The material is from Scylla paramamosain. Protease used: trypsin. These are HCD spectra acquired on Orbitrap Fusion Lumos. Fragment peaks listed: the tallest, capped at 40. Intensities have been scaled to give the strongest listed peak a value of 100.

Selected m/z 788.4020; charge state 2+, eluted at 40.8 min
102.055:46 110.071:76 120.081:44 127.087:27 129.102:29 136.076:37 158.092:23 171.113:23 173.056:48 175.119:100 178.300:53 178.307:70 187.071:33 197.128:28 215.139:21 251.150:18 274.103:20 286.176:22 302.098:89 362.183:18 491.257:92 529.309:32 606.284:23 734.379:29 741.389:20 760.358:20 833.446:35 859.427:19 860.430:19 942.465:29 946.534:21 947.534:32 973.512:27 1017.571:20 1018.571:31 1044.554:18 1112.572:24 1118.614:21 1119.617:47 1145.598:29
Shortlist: none found
Precursor neutral mass: 1574.789 Da